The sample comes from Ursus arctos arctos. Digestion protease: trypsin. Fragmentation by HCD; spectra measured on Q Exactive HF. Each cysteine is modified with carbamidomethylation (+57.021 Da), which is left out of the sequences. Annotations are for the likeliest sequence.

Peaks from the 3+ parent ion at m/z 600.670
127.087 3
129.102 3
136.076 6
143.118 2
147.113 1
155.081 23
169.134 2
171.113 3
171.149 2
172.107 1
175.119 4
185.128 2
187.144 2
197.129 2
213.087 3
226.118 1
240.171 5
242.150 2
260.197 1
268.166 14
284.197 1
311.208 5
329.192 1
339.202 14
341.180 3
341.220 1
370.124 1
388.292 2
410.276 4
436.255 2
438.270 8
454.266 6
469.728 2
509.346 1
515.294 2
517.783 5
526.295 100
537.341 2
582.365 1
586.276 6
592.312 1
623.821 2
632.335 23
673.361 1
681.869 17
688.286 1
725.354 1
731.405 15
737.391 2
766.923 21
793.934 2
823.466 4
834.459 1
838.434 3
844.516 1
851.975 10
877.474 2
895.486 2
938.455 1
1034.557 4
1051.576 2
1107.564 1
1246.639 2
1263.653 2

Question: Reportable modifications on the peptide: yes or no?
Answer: None.

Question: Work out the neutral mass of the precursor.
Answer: (m/z − 1.00728) × 3 = 1798.988 Da.

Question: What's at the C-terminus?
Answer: Arginine, i.e. R.

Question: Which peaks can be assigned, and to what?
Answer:
y1 175.119
y3 329.192
y5 586.276
y9 1051.576
y9^2 526.295
y11 1263.653
y11^2 632.335
y12^2 681.869
y13^2 731.405
y14^2 766.923
y15^2 823.466
y16^2 851.975
b2 155.081
b3 268.166
b4 339.202
b5 438.270
b6 537.341
y6-NH3 725.354
y7-NH3 838.434
y9-NH3 1034.557
y9-NH3^2 517.783
y11-NH3 1246.639
y11-NH3^2 623.821
y12-NH3^2 673.361
a2 127.087
a3 240.171
a4 311.208
a5 410.276
a6 509.346
int GI-CO 143.118
int VP-CO 169.134
int GI 171.113
int IA 185.128
int VP 197.129
int PD 213.087
int GIA 242.150
int IAV 284.197
int GIAV 341.220

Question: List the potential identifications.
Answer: PGIAVVPDPVLRPCPGR
Match confidence: 0.99

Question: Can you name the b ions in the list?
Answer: b2, b3, b4, b5 and b6.